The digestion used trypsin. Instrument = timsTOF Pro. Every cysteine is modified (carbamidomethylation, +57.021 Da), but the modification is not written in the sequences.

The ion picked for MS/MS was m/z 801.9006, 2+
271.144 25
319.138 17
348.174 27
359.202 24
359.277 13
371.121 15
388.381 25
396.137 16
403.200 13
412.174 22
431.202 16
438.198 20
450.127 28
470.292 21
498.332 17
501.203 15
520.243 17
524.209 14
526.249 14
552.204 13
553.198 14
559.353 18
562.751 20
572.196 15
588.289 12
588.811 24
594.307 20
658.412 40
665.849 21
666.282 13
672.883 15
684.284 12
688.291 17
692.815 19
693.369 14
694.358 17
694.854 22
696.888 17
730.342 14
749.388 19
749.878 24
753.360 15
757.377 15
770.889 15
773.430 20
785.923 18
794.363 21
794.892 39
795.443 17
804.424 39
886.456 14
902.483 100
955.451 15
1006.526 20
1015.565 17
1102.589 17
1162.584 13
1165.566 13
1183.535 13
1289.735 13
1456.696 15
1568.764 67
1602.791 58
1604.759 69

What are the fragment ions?
559.353: y5, 658.412: y6, 773.430: y7, 902.483: y8, 1015.565: y9, 1102.589: y10, 665.849: y12^2, 501.203: b5, 1456.696: b14, 470.292: y4-18, 749.388: y14-18^2, 749.878: y14-17^2, 684.284: b7-17, 1602.791: precursor

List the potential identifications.
SNANNSIEDVAELVK [0.99]

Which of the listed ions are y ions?
y5, y6, y7, y8, y9, y10 and y12.

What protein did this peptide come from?
Putative protease (SAMN05444388_101164, A0A1M5FY36), residues 39 to 53.

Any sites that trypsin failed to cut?
No missed sites.